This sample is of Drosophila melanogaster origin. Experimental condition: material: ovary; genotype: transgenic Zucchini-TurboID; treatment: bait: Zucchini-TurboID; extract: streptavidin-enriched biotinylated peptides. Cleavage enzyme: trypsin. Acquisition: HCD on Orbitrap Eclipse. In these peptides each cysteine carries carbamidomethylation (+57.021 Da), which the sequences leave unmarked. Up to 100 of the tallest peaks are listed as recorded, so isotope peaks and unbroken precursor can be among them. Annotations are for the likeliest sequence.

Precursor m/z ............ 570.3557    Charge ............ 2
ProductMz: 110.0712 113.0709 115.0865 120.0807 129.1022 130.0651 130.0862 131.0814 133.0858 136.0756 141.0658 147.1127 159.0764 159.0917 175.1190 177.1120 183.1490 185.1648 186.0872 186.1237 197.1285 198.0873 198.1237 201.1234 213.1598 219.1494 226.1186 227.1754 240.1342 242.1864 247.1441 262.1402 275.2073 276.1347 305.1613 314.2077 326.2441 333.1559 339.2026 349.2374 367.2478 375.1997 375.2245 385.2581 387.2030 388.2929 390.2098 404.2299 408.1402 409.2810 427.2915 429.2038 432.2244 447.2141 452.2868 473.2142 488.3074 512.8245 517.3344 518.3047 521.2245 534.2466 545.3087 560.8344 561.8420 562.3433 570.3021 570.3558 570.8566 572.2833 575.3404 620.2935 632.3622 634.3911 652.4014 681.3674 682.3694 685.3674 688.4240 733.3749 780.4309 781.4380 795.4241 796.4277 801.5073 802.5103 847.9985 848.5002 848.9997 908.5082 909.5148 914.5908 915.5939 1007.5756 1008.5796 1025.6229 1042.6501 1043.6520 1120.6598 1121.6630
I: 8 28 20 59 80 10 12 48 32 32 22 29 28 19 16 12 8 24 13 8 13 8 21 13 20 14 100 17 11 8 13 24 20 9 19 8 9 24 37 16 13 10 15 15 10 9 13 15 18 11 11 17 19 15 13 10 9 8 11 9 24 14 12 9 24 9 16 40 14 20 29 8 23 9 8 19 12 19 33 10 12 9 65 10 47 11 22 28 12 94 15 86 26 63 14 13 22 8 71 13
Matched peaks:
- b_2, 226.1186
- y_8, 914.5908
- y_1-H2O, 129.1022
- y_7, 801.5073
- parent²⁺, 570.3558
- b_3, 339.2026
- y_6, 688.4240
- y_5, 575.3404
- y_1, 147.1127
- y_8 iso1, 915.5939
- parent-NH3²⁺, 561.8420
- y_2, 262.1402
- y_9, 1042.6501
- a_2, 198.1237
- y_3, 375.2245
- parent²⁺ iso1, 570.8566
- y_9-NH3, 1025.6229
- b_4, 452.2868
- y_1-NH3, 130.0862
- y_7 iso1, 802.5103
- internal-LLLS, 427.2915
- y_4, 488.3074
- parent-NH3²⁺ iso1, 562.3433
- b_6-H2O, 634.3911
- b_6, 652.4014
- internal-LLS, 314.2077
- y_9 iso1, 1043.6520
- y_9-H2O²⁺, 512.8245
First choice: PQLLLSILDK
Est. probability: 99%
Next best: nothing close
Elemental formula: C53H94N12O15 | Theoretical neutral mass: 1138.6962 Da | Precursor mass error: +0.6 ppm | Share of listed intensity explained: 35% | Bond coverage: 9 of 9 | From protein: GH01576p (msk, Q86NK4) | Location: 792-801 | Protein's organism: Drosophila melanogaster